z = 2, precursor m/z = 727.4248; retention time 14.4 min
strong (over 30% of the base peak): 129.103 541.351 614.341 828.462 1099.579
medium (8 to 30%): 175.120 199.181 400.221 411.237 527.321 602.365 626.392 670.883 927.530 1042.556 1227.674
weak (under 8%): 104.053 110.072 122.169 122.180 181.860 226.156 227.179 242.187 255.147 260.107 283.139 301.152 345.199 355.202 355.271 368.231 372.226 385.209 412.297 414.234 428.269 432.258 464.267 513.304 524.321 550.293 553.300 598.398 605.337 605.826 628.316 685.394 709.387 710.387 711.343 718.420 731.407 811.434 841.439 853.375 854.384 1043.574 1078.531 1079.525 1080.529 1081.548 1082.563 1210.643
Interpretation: ILKGDVPEGLKER 0.99
Mods: none
Elemental formula: C64H112N18O20
Theoretical neutral mass: 1452.8300 Da
Error: +3.4 ppm
Bond coverage: 10 of 12
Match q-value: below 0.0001
Protein: Chaperone protein ClpB (clpB, Q72AW6)
Protein positions: 228-240
Taxon: Nitratidesulfovibrio vulgaris
Order not fixed by the main ion series: G9-L10, K11-E12
Assignments: y(11)++ = 614.341 | y(7) = 828.462 | y(10) = 1099.579 | y(12)++ = 670.883 | y(8) = 927.530 | y(11) = 1227.674 | b(6) = 626.392 | a(2) = 199.181 | b(5) = 527.321 | y(9) = 1042.556 | internal-KGDV = 400.221 | y(1) = 175.120 | y(5) = 602.365 | internal-LK = 242.187 | b(2) = 227.179 | internal-KGD = 301.152 | prec-H2O++ = 718.420 | y(11)-NH3++ = 605.826 | a(6) = 598.398 | y(10)++ = 550.293 | b(4) = 412.297 | y(3) = 432.258 | y(6) = 731.407 | y(11)-H2O++ = 605.337 | y(7)-NH3 = 811.434 | b(3) = 355.271 | y(8)++ = 464.267 | internal-LKGD = 414.234 | y(11)-NH3 = 1210.643

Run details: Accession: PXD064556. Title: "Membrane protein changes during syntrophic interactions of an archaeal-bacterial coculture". Species listed for the study: Nitratidesulfovibrio vulgaris str. Hildenborough and Methanococcus maripaludis S2. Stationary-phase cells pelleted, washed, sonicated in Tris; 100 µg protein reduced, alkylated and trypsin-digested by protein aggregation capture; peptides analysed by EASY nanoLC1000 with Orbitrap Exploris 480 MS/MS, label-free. The sample: material: whole cells; medium: CCMA medium, anaerobic, 37 °C; time: stationary phase. Peptides were produced with trypsin as the protease. For these measurements the instrument was Orbitrap Exploris 480 and fragmentation was done by HCD.